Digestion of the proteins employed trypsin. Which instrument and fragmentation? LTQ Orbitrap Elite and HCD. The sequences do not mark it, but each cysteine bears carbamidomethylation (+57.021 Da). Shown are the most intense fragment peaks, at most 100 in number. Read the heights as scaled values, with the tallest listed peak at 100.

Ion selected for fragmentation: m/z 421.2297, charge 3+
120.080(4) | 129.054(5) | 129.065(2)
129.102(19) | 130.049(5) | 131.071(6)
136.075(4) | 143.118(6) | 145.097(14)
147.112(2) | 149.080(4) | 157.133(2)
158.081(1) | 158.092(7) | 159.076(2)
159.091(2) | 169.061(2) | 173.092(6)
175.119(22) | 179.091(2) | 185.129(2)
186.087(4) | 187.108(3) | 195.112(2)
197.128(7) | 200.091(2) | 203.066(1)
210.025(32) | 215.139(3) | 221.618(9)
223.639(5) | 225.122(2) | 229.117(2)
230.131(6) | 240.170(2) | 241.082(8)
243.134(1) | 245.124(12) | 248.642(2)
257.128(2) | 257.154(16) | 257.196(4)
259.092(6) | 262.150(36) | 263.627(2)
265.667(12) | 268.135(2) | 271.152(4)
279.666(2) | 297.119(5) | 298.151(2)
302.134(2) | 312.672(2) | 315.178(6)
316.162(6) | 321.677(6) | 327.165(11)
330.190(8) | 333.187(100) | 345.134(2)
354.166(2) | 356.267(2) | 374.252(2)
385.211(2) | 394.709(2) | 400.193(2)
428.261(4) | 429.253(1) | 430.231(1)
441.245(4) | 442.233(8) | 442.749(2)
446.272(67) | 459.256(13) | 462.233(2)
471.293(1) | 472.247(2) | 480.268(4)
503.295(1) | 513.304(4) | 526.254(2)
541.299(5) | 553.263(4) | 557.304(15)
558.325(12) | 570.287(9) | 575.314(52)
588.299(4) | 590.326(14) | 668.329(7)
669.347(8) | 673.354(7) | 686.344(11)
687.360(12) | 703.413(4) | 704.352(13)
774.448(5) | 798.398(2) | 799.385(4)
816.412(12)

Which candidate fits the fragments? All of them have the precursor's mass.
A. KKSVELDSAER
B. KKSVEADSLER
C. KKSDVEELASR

Choice C (KKSDVEELASR). A count of matched b and y ions gives 4 for A, 3 for B and 15 for C.

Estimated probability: 0.99
Marked peaks: 175.119 y1, 262.150 y2, 333.187 y3, 446.272 y4, 223.639 y4(2+), 575.314 y5, 704.352 y6, 257.196 b2, 129.102 b2(2+), 459.256 b4, 230.131 b4(2+), 558.325 b5, 279.666 b5(2+), 687.360 b6, 816.412 b7, 158.092 y1-NH3, 245.124 y2-NH3, 315.178 y3-H2O, 316.162 y3-NH3, 428.261 y4-H2O, 557.304 y5-H2O, 686.344 y6-H2O, 240.170 b2-NH3, 441.245 b4-H2O, 442.233 b4-NH3, 221.618 b4-NH3(2+), 541.299 b5-NH3, 271.152 b5-NH3(2+), 798.398 b7-H2O, 799.385 b7-NH3, 400.193 b7-NH3(2+), 157.133 LA-CO internal, 159.076 AS internal, 185.129 LA internal, 203.066 SD internal, 215.139 EL-CO internal, 225.122 EL-H2O internal, 229.117 VE internal, 241.082 EE-H2O internal, 243.134 EL internal, 259.092 EE internal, 302.134 SDV internal, 430.231 KSDV internal